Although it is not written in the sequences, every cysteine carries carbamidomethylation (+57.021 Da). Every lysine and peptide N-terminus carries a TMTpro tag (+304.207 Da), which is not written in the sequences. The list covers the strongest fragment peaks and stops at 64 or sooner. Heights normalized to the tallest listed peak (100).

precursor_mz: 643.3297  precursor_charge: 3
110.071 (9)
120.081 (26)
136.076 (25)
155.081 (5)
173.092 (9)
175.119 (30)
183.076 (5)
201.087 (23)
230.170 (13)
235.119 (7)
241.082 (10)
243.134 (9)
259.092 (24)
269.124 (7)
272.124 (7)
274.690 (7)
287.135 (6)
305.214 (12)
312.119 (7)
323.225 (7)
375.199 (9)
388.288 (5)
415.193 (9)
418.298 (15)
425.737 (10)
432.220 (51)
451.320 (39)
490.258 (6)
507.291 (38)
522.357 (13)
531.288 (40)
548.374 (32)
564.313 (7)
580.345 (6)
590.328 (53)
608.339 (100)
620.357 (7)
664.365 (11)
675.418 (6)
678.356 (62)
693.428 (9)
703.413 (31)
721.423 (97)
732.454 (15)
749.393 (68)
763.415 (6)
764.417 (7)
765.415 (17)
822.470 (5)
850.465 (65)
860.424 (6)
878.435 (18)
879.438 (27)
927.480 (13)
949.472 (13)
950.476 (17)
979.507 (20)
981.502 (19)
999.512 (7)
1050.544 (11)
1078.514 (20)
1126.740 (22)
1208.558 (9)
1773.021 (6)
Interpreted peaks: 175.119 y1 +R | 375.199 y3 +AE | 432.220 y4 +G | 531.288 y5 +V | 678.356 y6 +F | 749.393 y7 +A | 878.435 y8 +E | 949.472 y9 +A | 1078.514 y10 +E | 507.291 b2 +AM | 608.339 b3 +T | 721.423 b4 +L | 850.465 b5 +E | 979.507 b6 +E | 1050.544 b7 +A | 287.135 y2-NH3 | 415.193 y4-NH3 | 860.424 y8-H2O | 590.328 b3-H2O | 703.413 b4-H2O | 580.345 a3 | 693.428 a4 | 822.470 a5 | 173.092 int. EA-CO | 183.076 int. EA-H2O | 201.087 int. EA | 241.082 int. EE-H2O | 243.134 int. LE | 259.092 int. EE | 272.124 int. AEA | 120.081 F immonium | 305.214 cleaved tag
Shortlist:
1. AMTLEEAEAFVGAER, probability 0.99
Calculated monoisotopic mass: 1926.9682 Da | Cleavages seen: 12 of 14 | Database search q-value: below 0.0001 | Order taken from the database: A1-M2, A13-E14

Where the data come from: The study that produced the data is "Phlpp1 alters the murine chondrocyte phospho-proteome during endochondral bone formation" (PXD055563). The sample was sourced from Mus musculus. Sample conditions: material: chondrocytes; extract: total protein (unenriched); fraction: 06. Enzyme: trypsin. Instrument = Orbitrap Fusion Lumos.